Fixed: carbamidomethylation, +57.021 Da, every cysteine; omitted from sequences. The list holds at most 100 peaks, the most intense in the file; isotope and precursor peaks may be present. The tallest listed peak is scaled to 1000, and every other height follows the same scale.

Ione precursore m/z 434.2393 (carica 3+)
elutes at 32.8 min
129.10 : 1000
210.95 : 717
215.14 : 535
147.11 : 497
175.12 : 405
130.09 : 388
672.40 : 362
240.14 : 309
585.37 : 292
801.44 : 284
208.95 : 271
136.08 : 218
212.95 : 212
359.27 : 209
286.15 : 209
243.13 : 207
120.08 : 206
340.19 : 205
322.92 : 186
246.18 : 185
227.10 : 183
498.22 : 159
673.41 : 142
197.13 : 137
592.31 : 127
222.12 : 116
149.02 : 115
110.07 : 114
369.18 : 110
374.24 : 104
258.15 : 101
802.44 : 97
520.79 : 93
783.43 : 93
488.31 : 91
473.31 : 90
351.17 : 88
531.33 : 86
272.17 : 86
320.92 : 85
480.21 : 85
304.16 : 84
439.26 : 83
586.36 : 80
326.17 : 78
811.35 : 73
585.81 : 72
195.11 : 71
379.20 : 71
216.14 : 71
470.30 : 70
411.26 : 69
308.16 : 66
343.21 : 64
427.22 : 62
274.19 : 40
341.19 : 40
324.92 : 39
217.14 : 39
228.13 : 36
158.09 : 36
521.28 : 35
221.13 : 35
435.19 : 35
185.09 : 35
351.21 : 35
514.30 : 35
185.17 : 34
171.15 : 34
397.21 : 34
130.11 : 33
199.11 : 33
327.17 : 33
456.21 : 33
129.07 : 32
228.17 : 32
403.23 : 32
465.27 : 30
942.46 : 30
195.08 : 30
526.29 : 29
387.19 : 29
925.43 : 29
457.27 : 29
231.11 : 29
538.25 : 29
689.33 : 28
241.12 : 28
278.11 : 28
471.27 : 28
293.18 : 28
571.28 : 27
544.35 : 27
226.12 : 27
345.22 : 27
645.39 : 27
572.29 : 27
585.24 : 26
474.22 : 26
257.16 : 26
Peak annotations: y1 +K 147.11; y2 +V 246.18; y3 +L 359.27; y4 +E 488.31; y5 +P 585.37; y5²⁺ 293.18; y6 +S 672.40; y7 +Q(deam) 801.44; y8²⁺ +K 465.27; b2 +LE 243.13; b8 942.46; y1-H2O 129.10; y1-NH3 130.09; y2-H2O 228.17; y4-H2O 470.30; y7-H2O 783.43; y9-H2O²⁺ 520.79; b8-NH3 925.43; a2 215.14; int PEL 340.19; int EEK-H2O 369.18; int EEK 387.19; int SPEL 427.22; int PELV 439.26; int EKQ(deam)S 474.22; y1-H2O M+1 130.11; a2 M+1 216.14; int PEL M+1 341.19; y7 M+1 802.44
Call: LEEKQ(deam)SPELVK
P(correct): 0.99
Other candidates: none found
Elemental formula: C57H97N13O21 | Precursor mass error: +3.0 ppm | Species: Homo sapiens | Neutral mass: 1299.696 Da

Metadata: The sample was obtained from Homo sapiens. Digestion protease: trypsin. Which fragmentation method? HCD.